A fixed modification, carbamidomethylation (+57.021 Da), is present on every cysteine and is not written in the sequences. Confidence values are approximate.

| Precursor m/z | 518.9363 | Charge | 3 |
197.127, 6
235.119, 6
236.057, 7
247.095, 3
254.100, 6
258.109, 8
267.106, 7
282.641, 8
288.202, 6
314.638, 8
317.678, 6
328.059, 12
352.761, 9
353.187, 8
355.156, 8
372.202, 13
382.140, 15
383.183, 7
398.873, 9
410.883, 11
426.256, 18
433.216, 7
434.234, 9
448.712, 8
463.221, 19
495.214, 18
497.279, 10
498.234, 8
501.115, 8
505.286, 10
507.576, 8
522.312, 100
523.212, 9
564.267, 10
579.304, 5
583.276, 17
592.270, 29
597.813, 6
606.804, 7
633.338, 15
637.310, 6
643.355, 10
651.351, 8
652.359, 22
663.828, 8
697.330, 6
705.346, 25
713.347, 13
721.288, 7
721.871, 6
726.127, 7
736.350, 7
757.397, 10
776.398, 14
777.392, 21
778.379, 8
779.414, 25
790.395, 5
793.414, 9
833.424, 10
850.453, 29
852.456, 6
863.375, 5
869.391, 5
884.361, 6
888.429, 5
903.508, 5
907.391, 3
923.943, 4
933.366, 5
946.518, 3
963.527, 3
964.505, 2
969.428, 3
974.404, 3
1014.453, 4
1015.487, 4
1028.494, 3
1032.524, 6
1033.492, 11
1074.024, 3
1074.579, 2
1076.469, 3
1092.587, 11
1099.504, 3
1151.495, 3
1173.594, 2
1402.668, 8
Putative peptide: PLDHELAQEPHLR (firm)
Elemental formula: C68H107N21O21 | Theoretical neutral mass: 1553.7950 Da | Precursor error: -5.1 ppm | Explained intensity: 43% | Backbone bonds with an ion: 7 of 12 | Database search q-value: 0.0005 | Peptide ends: one end was not made by the enzyme | Order not fixed by the main ion series: P1-H4, P10-H11, L12-R13
Ion assignments: y2 +LR 288.202; y4 +PH 522.312; y5 +E 651.351; y6 +Q 779.414; y7 +A 850.453; y8 +L 963.527; y9 +E 1092.587; b4 463.221; b5 +E 592.270; b6 +L 705.346; b6++ 353.187; b7 +A 776.398; b9 +QE 1033.492; y4-NH3 505.286; y5-H2O 633.338; y7-NH3 833.424; y8-NH3 946.518; y9-H2O 1074.579; y10-NH3++ 606.804; y11-H2O++ 663.828; b9-H2O 1015.487; PH internal 235.119; QE internal 258.109; HE internal 267.106

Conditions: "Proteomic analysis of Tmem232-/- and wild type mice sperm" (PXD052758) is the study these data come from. The sample was obtained from Mus musculus. Sample details: material: sperm from caudal epididymis; time: 8 weeks old; multiplexed genotypes: Tmem232 knockout and wild type. Peptides were generated by digestion with trypsin. Note that the instrument was timsTOF Pro. Fragments with a clear isotope pattern were recalculated as singly charged ions.